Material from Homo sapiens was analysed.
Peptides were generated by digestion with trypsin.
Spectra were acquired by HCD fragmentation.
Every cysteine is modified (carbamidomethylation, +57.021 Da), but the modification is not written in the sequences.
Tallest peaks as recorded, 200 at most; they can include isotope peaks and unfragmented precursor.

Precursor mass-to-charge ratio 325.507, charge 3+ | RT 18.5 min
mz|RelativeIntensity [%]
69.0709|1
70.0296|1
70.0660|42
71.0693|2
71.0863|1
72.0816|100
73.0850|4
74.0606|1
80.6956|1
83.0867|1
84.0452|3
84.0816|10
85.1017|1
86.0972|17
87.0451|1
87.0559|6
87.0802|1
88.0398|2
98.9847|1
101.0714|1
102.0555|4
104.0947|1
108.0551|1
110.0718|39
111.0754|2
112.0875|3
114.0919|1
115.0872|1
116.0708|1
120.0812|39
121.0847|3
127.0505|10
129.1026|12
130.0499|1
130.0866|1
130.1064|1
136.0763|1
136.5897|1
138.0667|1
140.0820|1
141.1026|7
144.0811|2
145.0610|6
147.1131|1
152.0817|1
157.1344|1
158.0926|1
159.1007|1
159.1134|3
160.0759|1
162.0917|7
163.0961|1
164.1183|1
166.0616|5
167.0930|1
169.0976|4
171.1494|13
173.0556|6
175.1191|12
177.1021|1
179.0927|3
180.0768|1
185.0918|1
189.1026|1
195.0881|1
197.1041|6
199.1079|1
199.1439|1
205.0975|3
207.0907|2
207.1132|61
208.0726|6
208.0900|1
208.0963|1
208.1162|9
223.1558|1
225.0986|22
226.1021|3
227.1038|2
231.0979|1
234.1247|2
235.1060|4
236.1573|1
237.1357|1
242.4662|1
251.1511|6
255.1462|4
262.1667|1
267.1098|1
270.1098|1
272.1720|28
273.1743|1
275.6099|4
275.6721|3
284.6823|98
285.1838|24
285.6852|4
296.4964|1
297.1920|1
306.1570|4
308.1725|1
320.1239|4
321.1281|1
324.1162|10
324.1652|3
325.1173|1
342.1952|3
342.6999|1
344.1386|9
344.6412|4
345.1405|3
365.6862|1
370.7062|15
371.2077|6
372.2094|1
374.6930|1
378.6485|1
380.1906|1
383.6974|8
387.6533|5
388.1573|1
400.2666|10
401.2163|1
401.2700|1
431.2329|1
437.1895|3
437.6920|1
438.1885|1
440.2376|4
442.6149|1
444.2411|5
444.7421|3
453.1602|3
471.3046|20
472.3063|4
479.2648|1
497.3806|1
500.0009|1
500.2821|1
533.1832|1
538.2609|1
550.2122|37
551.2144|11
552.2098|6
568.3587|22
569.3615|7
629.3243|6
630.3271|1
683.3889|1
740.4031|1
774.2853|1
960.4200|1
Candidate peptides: {"SFGDPAKPR": "99%"}
Modifications: none; Bonds covered: 8 of 8; Observed mass: 973.499 Da; Residues the ladder does not order: none
Labelled peaks:
284.6823,y5 2+
207.1132,a2
70.0660,imm(P)
120.0812,imm(F)
272.1720,y2
285.1838,y5 2+ isotope
568.3587,y5
471.3046,y4
370.7062,y7 2+
175.1191,y1
400.2666,y3
84.0816,imm(K-NH3)
569.3615,y5 isotope
141.1026,int. PA-CO
371.2077,y7 2+ isotope
173.0556,int. GD
145.0610,int. GD-CO
444.2411,y8 2+
285.6852,y5 2+ 2nd isotope
235.1060,b2
472.3063,y4 isotope
169.0976,int. PA
320.1239,int. FGD
255.1462,y2-NH3
121.0847,imm(F) isotope
205.0975,int. FG
342.1952,y6 2+
444.7421,y8 2+ isotope
112.0875,imm(R-NH3)
88.0398,imm(D)
71.0693,imm(P) isotope
273.1743,y2 isotope
158.0926,y1-NH3
401.2700,y3 isotope
297.1920,int. PAK
296.4964,y8 3+
740.4031,y7
136.5897,y2 2+
236.1573,y4 2+
270.1098,int. GDP
683.3889,y6
342.6999,y6 2+ isotope
177.1021,int. FG-CO
321.1281,int. FGD isotope